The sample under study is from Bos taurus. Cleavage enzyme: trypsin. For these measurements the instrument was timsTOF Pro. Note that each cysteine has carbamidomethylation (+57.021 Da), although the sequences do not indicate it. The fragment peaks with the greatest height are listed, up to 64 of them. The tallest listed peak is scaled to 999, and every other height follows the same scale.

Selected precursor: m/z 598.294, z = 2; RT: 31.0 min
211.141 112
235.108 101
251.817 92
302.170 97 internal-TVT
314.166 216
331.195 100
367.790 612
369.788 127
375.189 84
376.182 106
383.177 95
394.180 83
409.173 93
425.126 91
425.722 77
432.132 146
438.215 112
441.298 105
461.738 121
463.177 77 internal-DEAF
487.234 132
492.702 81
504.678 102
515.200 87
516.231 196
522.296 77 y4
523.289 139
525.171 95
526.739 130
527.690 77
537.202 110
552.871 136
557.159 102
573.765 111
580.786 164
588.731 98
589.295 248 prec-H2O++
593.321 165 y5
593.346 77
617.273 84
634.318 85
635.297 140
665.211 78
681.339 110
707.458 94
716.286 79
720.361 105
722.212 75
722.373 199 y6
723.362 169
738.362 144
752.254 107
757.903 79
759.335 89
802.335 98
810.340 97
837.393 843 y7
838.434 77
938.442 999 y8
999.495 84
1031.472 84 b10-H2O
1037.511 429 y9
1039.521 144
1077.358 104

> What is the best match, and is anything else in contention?
GTVTDEAFVEK (confidence 99%)

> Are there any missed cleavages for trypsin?
The peptide contains none.

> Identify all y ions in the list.
y4, y5, y6, y7, y8 and y9.